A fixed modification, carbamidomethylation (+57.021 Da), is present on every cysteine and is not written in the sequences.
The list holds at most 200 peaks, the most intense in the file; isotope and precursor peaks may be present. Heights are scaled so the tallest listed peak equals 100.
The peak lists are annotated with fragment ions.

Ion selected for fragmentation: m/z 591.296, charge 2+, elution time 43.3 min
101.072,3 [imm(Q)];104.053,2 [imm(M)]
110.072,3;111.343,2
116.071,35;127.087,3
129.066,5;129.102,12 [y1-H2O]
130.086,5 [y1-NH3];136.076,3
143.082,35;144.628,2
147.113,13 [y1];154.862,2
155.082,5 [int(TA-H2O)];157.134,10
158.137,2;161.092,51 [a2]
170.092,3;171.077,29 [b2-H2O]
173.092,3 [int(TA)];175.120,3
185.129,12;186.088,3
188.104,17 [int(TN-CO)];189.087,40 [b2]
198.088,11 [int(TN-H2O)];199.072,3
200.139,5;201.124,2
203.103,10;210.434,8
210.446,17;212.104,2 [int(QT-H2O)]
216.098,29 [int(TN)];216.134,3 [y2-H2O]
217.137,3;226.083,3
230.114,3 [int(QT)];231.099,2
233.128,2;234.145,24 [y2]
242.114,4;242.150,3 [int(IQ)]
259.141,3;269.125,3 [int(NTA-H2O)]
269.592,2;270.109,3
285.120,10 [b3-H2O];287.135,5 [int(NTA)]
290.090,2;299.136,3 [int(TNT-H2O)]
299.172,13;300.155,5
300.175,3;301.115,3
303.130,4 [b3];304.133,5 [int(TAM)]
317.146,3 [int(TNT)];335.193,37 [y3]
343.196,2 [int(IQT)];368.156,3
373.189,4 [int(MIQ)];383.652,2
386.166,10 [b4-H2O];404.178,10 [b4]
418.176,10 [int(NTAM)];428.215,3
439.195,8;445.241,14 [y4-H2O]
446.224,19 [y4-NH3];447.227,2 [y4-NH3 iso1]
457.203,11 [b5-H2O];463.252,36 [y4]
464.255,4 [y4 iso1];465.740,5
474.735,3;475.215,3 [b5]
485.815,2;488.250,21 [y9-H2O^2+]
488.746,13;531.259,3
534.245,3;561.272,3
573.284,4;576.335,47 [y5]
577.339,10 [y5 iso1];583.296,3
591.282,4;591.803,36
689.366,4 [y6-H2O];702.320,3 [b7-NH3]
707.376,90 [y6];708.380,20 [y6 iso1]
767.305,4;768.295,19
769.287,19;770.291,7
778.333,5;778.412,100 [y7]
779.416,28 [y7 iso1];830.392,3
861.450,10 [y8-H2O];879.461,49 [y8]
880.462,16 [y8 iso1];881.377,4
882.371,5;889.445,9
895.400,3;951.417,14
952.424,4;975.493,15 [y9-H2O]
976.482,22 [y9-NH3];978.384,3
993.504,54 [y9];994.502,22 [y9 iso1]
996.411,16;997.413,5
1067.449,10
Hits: {"STNTAMIQTSK": 0.99}
Theoretical neutral mass: 1180.5758 Da | Taxon: Homo sapiens | Stretches of unproven order: S1-T2

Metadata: Species: Homo sapiens. Sample conditions: material: stimulated saliva; extract: LysC and trypsin digest; method: nano-LC C18 reversed phase, Q Exactive HF, top12 DDA HCD. Fragmentation type: HCD.